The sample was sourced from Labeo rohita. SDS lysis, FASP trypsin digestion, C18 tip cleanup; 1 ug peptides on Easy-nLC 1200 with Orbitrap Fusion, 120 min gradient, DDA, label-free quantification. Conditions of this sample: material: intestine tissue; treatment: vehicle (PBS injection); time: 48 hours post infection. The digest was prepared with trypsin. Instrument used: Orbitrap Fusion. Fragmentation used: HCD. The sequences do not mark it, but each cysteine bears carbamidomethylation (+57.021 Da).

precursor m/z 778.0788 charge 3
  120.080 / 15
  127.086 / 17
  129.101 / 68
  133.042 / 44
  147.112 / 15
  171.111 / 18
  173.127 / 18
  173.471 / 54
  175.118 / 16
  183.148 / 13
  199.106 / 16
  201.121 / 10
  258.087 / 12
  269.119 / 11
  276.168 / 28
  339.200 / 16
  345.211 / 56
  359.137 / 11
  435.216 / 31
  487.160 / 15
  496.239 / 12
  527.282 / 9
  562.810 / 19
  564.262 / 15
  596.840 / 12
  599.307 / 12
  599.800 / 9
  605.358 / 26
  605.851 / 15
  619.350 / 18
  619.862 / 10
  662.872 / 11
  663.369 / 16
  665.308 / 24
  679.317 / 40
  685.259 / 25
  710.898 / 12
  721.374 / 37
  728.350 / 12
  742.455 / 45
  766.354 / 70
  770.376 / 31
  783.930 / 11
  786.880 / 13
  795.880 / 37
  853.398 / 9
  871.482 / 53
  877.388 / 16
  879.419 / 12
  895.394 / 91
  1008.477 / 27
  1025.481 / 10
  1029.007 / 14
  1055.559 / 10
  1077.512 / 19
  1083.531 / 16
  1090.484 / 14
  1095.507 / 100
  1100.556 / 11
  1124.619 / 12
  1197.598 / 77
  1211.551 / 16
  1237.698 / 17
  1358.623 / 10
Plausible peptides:
#1 FKKPIQPGNGGISIETTENSSK, probability 99%
Mods: none
Molecular formula: C101H166N28O35
Monoisotopic mass: 2331.2070 Da
Share of listed intensity explained: 50%
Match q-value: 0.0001
Precursor neutral mass: 2331.215 Da
Order not fixed by the main ion series: F1-K2, K3-Q6, P7-G11, N19-S21
Assigned peaks:
  120.080 / 15 immonium F
  127.086 / 17 ?
  129.101 / 68 y1-H2O
  133.042 / 44 ?
  147.112 / 15 y1
  171.111 / 18 internal GI
  173.127 / 18 internal IS-CO
  173.471 / 54 ?
  175.118 / 16 ?
  183.148 / 13 ?
  199.106 / 16 ?
  201.121 / 10 internal IS
  258.087 / 12 ?
  269.119 / 11 ?
  276.168 / 28 b2
  339.200 / 16 internal PIQ
  345.211 / 56 ?
  359.137 / 11 ?
  435.216 / 31 y4
  487.160 / 15 ?
  496.239 / 12 ?
  527.282 / 9 ?
  562.810 / 19 b11^2+
  564.262 / 15 y5
  596.840 / 12 ?
  599.307 / 12 ?
  599.800 / 9 ?
  605.358 / 26 ?
  605.851 / 15 ?
  619.350 / 18 b12^2+
  619.862 / 10 ?
  662.872 / 11 b13^2+
  663.369 / 16 b13^2+ iso1
  665.308 / 24 y6
  679.317 / 40 ?
  685.259 / 25 ?
  710.898 / 12 b14-NH3^2+
  721.374 / 37 ?
  728.350 / 12 ?
  742.455 / 45 b6
  766.354 / 70 y7
  770.376 / 31 ?
  783.930 / 11 b15^2+
  786.880 / 13 y16-H2O^2+
  795.880 / 37 y16^2+
  853.398 / 9 ?
  871.482 / 53 ?
  877.388 / 16 y8-H2O
  879.419 / 12 ?
  895.394 / 91 y8
  1008.477 / 27 y9
  1025.481 / 10 ?
  1029.007 / 14 ?
  1055.559 / 10 ?
  1077.512 / 19 ?
  1083.531 / 16 ?
  1090.484 / 14 ?
  1095.507 / 100 y10
  1100.556 / 11 ?
  1124.619 / 12 b11
  1197.598 / 77 ?
  1211.551 / 16 ?
  1237.698 / 17 b12
  1358.623 / 10 ?
Probable co-eluting peptide: TPCPNDPQTSLPTK/2 at m/z 778.37, with 199.11: b2, 345.21: y3, 359.14: b3, 685.26: b6, 871.48: y8, 1100.56: y10, 1197.60: y11